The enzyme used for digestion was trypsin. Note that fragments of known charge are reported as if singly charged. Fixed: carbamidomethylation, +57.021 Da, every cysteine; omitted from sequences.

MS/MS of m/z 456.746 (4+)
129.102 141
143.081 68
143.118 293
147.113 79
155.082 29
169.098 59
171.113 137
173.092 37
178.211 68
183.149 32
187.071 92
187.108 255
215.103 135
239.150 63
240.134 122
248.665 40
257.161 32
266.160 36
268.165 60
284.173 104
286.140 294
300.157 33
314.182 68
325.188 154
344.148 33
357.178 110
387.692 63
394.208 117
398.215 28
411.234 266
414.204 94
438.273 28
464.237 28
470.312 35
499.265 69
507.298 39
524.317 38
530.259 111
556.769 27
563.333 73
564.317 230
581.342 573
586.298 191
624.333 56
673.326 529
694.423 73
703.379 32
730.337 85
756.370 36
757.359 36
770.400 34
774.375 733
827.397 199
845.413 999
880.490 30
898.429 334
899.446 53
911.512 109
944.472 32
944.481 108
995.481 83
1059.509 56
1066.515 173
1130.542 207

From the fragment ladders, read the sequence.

The precursor ion (m/z 456.746, charge 4+) has a neutral mass of 1822.955 Da.

y ions, from the C-terminus, starting at water plus a proton (19.018):
y1 147.113: +128.095 = K
y2 284.173: +137.060 = H
y3 398.215: +114.042 = N
y4 499.265: +101.050 = T
y5 586.298: +87.033 = S
y6 673.326: +87.028 = S
y7 774.375: +101.049 = T
y8 845.413: +71.038 = A
y9 944.481: +99.068 = V
y10 1059.509: +115.028 = D
y11 1130.542: +71.033 = A
Last y ion to whole peptide (MH+): 693.42 = unidentified residues

b series from the N-terminal end, starting value H+ (1.007):
b2 257.161: +256.154 = a gap consistent with K + Q
b4 411.234: +154.073 = a gap consistent with G + P
b5 524.317: +113.083 = L/I
b6 581.342: +57.025 = G
b7 694.423: +113.081 = L/I
b? 880.490: +186.067 = a gap consistent with W, or A + D, or E + G

These singly charged ions give only part of the sequence: <256.154><154.073>LGLADVATSSTNHK. Any L could be I.

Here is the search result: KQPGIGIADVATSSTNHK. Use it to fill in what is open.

256.154 = KQ (calculated 256.154)
154.073 = PG (calculated 154.074)
The peptide's calculated mass is 1822.954 Da.

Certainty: very strong
Ion assignments:
129.102  y1-H2O
143.118  internal-GI-CO
147.113  y1
155.082  internal-PG
169.098  b3-NH3++
171.113  internal-GI
173.092  internal-AT
187.071  internal-AD
187.108  internal-DV-CO
215.103  internal-DV
239.150  b2-H2O
240.134  b2-NH3
257.161  b2
266.160  y2-H2O
268.165  internal-PGI
284.173  y2
286.140  internal-ADV
300.157  internal-IAD
325.188  internal-PGIG
357.178  internal-GIAD
387.692  y7++
394.208  b4-NH3
398.215  y3
411.234  b4
414.204  y8-H2O++
438.273  internal-PGIGI
499.265  y4
507.298  b5-NH3
524.317  b5
530.259  y10++
556.769  y11-H2O++
563.333  b6-H2O
564.317  b6-NH3
581.342  b6
586.298  y5
673.326  y6
694.423  b7
756.370  y7-H2O
774.375  y7
827.397  y8-H2O
845.413  y8
880.490  b9
944.481  y9
1059.509  y10
1130.542  y11